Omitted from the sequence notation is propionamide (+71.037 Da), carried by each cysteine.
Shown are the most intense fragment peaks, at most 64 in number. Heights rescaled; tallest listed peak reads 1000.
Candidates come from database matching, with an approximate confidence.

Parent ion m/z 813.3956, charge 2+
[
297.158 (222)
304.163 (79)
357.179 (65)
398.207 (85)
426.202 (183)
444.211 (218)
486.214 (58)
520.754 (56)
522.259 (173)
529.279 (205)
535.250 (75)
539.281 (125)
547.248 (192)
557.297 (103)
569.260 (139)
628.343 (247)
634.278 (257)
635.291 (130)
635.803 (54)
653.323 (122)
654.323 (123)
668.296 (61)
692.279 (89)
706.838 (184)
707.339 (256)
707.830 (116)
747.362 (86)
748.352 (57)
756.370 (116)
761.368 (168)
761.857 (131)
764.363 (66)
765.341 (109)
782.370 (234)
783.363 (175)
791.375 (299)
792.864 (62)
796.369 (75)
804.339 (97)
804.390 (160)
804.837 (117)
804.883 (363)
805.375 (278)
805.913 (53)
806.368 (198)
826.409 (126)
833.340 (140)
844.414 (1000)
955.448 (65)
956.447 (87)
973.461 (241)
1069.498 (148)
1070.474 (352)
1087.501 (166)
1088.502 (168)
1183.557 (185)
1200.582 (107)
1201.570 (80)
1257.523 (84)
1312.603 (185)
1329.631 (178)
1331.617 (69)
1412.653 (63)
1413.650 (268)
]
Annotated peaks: b3 at 297.158, y2 at 304.163, int ELN at 357.179, b4 at 426.202, int LSNE at 444.211, b5-NH3 at 522.259, y9-H2O++ at 535.250, b5 at 539.281, y4 at 547.248, y5 at 634.278, b6 at 653.323, y12++ at 706.838, y12++ M+1 at 707.339, y6 at 747.362, y13++ at 756.370, b7-H2O at 764.363, b7-NH3 at 765.341, b7 at 782.370, p-H2O++ at 804.390, p-NH3++ at 804.883, y7-H2O at 826.409, y7 at 844.414, y8-H2O at 955.448, y8-NH3 at 956.447, y8 at 973.461, y9-H2O at 1069.498, y9-NH3 at 1070.474, y9 at 1087.501, y9 M+1 at 1088.502, y10-NH3 at 1183.557, y10 at 1200.582, y11-NH3 at 1312.603, y11 at 1329.631, y12 at 1412.653
Peptide matches:
- NVT(-18.01)ELNEPLSNEER, probability 85%
Modifications: dehydration on T3
Chemical formula: C67H108N20O27
Monoisotopic mass: 1624.7693 Da
Precursor error: +4.5 ppm
Share of listed intensity explained: 62%
Bond coverage: 11 of 13
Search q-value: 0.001
Organism: Homo sapiens
Observed mass: 1624.777 Da
Stretches of unproven order: N11-E12, E13-R14

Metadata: The sample originates from Homo sapiens. Pathological Tau was isolated from post-mortem brains of people with different tauopathies (Alzheimer disease, familial AD, chronic traumatic encephalopathy, corticobasal degeneration, Pick's disease, progressive supranuclear palsy, dementia with Lewy bodies) and healthy controls to map disease-specific post-translational modifications. This subset holds data-dependent acquisition runs of sarkosyl-insoluble Tau fractions from Alzheimer disease and chronic traumatic encephalopathy cases. Conditions of this sample: material: cerebral cortex; clinical group: Alzheimer disease; extract: sarkosyl-insoluble fraction. Proteolysis was carried out with trypsin. For these measurements the instrument was timsTOF Pro.